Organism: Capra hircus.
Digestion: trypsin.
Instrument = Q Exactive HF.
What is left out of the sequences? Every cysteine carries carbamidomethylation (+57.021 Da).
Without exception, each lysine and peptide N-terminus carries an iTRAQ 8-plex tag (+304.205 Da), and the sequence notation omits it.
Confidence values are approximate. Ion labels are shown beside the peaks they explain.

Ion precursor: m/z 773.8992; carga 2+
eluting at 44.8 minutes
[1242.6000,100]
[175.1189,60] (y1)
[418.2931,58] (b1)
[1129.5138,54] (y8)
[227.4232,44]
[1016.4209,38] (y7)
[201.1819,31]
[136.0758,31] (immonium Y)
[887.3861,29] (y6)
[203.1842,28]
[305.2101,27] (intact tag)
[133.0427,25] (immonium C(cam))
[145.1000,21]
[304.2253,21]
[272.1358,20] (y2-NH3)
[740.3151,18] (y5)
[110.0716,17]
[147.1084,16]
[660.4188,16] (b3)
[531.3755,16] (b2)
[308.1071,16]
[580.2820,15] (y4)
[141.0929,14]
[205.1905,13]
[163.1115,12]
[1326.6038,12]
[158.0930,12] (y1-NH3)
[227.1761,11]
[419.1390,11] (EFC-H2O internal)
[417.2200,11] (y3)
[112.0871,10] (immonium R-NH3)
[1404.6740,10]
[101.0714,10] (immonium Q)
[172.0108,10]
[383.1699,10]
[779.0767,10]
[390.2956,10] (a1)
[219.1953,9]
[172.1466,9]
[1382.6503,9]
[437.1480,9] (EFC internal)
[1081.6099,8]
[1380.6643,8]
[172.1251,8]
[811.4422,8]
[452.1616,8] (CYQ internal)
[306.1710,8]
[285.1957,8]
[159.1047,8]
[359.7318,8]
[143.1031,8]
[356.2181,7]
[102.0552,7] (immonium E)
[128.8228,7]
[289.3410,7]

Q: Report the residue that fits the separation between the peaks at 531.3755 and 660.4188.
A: The match is glutamate (E): gap 129.0433, residue mass 129.0426.

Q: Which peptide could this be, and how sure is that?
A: LIEFCYQNR
P(correct): 0.99